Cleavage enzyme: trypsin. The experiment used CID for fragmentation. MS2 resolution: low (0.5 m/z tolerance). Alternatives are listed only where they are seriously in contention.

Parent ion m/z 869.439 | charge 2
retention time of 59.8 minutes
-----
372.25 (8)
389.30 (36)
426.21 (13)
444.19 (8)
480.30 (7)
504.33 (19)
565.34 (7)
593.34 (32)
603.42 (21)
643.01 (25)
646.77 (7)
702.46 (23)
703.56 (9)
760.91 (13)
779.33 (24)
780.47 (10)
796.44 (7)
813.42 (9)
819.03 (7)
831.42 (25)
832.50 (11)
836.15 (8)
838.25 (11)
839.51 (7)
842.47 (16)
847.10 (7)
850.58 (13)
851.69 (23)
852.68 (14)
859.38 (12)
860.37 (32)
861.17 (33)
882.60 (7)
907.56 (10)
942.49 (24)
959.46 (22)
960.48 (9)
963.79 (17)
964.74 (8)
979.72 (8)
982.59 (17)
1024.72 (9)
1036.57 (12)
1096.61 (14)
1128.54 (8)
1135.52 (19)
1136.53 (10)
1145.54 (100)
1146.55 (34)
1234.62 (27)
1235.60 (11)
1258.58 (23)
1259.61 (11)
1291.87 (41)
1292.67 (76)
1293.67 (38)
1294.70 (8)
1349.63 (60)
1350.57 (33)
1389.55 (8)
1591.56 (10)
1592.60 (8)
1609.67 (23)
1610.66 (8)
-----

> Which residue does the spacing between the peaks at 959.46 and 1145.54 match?
A gap of 186.08 fits tryptophan (W), residue mass 186.08.

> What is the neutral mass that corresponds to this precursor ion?
Take the m/z, subtract 1.00728, multiply what remains by 2, and you get 1736.863 Da.

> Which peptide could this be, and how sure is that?
KGYMIWQEVVDNGAK
Assignment confidence: secure

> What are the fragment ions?
389.30  y4
504.33  y5
603.42  y6
702.46  y7
831.42  y8
959.46  y9
1145.54  y10
1258.58  y11
1389.55  y12
1609.67  y14
593.34  b5
779.33  b6
907.56  b7
1036.57  b8
1135.52  b9
1234.62  b10
1349.63  b11
760.91  b13++
372.25  y4-NH3
813.42  y8-H2O
942.49  y9-NH3
1128.54  y10-NH3
565.34  a5
860.37  precursor-H2O++
703.56  y7 isotope
780.47  b6 isotope
832.50  y8 isotope
960.48  y9 isotope
1136.53  b9 isotope
1146.55  y10 isotope
1235.60  b10 isotope
1259.61  y11 isotope
1350.57  b11 isotope
1610.66  y14 isotope